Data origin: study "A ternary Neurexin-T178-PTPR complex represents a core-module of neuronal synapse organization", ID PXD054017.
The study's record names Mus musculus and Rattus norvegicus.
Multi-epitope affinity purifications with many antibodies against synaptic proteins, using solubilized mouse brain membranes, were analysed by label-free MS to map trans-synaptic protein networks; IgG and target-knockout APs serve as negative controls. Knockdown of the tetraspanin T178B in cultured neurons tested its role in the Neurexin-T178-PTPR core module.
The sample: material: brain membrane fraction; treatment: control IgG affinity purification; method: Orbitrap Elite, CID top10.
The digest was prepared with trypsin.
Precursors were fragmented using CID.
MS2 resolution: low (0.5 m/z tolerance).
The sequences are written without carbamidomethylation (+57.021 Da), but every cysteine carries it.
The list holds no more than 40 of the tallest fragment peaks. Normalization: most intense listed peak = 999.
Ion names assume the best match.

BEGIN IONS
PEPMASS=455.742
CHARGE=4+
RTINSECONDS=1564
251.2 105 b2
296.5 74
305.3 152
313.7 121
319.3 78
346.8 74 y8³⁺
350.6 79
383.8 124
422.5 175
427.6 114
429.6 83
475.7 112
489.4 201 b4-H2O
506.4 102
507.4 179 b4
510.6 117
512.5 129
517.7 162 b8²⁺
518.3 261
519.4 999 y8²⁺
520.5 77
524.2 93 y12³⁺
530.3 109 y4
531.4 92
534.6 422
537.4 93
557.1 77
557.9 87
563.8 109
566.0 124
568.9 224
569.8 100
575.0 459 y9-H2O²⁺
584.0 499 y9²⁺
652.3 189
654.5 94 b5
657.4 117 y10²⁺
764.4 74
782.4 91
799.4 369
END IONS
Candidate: LHQQFESYKEQVRK
Certainty: 99%
Modifications: none
Elemental formula: C81H126N24O24
Intensity explained: 45%
Cleavages seen: 6 of 13